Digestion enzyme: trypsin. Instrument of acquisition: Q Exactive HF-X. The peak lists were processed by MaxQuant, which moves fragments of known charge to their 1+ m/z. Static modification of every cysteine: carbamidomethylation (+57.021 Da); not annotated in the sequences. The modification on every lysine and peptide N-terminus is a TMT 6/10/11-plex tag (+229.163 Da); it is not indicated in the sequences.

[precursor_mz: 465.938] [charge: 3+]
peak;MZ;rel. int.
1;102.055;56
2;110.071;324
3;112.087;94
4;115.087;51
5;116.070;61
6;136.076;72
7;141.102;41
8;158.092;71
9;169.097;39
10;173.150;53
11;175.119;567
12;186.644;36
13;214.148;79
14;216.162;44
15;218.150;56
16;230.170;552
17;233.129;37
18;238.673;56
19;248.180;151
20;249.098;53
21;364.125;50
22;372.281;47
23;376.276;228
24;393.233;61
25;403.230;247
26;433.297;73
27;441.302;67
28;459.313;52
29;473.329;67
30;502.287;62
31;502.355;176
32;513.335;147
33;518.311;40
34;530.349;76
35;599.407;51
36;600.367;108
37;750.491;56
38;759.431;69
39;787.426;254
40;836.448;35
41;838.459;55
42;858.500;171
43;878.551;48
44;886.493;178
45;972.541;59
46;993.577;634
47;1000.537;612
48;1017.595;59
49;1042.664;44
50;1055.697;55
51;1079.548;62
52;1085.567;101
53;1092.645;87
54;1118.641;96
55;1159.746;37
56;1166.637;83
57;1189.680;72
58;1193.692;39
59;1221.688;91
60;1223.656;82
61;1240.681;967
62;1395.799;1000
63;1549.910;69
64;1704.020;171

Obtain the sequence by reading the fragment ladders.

Precursor record: m/z 465.938 | charge 3+ | neutral mass 1394.792 Da.

b ions read from the N-terminal end; the starting point is a proton (1.007):
b1 393.233: +392.226 = Y with the terminal +229.16
b2 750.491: +357.258 = K(+229.16)
b3 878.551: +128.060 = Q
b4 993.577: +115.026 = D
b5 1092.645: +99.068 = V
b6 1221.688: +129.043 = E
Subtracting water and the last b ion from MH+: 156.10 = R

Matched peptide: YKQDVER. Calculated mass: 1394.792 Da.

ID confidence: firm
Fragment ions: 102.055 is E immonium, 112.087 is R-NH3 immonium, 136.076 is Y immonium, 158.092 is y1-NH3, 175.119 is y1, 230.170 is whole tag, 393.233 is b1, 403.230 is y3, 502.287 is y6²⁺, 750.491 is b2, 878.551 is b3, 993.577 is b4, 1092.645 is b5, 1193.692 is a6, 1221.688 is b6, 1395.799 is precursor